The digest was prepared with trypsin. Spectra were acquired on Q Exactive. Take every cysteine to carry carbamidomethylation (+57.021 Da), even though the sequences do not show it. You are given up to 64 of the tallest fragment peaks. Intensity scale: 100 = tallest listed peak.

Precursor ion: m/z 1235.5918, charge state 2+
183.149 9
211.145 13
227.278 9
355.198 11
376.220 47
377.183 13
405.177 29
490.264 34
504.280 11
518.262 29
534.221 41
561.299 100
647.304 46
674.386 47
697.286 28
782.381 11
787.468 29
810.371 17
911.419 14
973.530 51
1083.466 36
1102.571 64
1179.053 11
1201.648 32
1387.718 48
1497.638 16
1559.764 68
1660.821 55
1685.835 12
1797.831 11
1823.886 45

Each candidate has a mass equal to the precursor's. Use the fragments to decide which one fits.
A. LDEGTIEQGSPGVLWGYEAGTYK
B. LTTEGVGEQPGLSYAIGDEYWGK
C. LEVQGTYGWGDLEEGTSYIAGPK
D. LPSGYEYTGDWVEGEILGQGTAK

D; LPSGYEYTGDWVEGEILGQGTAK. Matched b and y ions stand at 1 for A, 1 for B, 1 for C and 20 for D.

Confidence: very strong
Explained peaks:
mz,ion
183.149,a2
211.145,b2
355.198,b4
376.220,y4
405.177,int(PSGY)
490.264,a5
504.280,y5
518.262,b5
534.221,int(PSGYE)
561.299,y6
647.304,b6
674.386,y7
697.286,int(PSGYEY)
787.468,y8
810.371,b7
911.419,b8
973.530,y10
1083.466,b10
1102.571,y11
1179.053,y22(2+)
1201.648,y12
1387.718,y13
1559.764,y15
1660.821,y16
1823.886,y17